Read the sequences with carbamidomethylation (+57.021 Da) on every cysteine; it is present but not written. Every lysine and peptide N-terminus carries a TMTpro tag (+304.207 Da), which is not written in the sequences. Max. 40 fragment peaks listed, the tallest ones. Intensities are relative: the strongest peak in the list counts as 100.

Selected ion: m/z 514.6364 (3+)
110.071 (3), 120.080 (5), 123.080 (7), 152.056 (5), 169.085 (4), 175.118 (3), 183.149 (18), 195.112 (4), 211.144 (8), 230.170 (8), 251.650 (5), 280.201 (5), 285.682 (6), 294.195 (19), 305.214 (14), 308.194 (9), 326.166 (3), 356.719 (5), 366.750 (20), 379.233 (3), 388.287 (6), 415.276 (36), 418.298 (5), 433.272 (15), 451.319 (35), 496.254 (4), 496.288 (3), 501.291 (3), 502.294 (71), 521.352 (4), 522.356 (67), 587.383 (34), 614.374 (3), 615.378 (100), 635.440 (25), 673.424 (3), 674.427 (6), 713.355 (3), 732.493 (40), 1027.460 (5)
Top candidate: QS(+79.97)LPPLAK
P(correct): 0.99
Matched intensity: 75%
Source protein: Ras association domain-containing protein 8 (Rassf8, Q8CJ96)
Residues: 104-111
Taxon: Mus musculus
Measured neutral mass: 1540.887 Da
Residues whose order the peaks leave open: S2-L3
Marked peaks:
y1 451.319
y2 522.356
y3 635.440
y4 732.493
y4 2+ 366.750
y5 2+ 415.276
b1 433.272
b3 713.355
b2-H3PO4 502.294
b3-H3PO4 615.378
int LP-CO 183.149
int PP 195.112
int LP 211.144
int LPP 308.194
int PPLA 379.233
whole tag 305.214

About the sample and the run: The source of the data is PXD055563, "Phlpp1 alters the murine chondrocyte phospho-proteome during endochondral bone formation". The biological material was derived from Mus musculus. The proteins had been digested by trypsin. Which instrument? Orbitrap Fusion Lumos.